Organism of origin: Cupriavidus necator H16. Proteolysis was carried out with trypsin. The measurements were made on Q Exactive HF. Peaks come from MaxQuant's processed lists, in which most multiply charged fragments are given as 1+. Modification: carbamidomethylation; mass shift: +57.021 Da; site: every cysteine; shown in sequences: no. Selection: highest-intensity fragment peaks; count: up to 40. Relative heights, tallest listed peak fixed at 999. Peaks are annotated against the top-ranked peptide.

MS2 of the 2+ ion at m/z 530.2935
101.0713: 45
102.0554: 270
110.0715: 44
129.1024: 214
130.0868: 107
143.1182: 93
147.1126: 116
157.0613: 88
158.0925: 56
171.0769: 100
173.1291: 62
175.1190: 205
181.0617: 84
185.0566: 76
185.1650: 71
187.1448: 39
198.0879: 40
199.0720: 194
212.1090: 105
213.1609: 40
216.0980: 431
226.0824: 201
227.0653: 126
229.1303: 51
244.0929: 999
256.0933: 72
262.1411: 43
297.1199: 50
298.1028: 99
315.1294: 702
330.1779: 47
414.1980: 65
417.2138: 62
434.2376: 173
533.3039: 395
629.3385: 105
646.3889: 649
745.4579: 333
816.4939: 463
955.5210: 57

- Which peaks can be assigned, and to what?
  175.1190 (y1 +R), 434.2376 (y4 +STA), 533.3039 (y5 +V), 646.3889 (y6 +I), 745.4579 (y7 +V), 816.4939 (y8 +A), 244.0929 (b2 +NE), 315.1294 (b3 +A), 414.1980 (b4 +V), 158.0925 (y1-NH3), 229.1303 (y2-NH3), 330.1779 (y3-NH3), 417.2138 (y4-NH3), 226.0824 (b2-H2O), 227.0653 (b2-NH3), 297.1199 (b3-H2O), 298.1028 (b3-NH3), 216.0980 (a2), 185.1650 (VI-CO internal), 213.1609 (VI internal), 102.0554 (imm E)

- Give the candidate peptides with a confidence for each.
  NEAVIVSTAR
Certainty: secure
Also possible: none found

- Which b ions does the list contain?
  b2, b3 and b4.

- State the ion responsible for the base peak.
  Ion b2 is the peak at m/z 244.0929: the first 2 residues (NE), charge 1+.

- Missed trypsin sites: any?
  The peptide contains none.

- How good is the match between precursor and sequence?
  The calculated value is m/z 530.2933, and the resulting error is +0.4 ppm.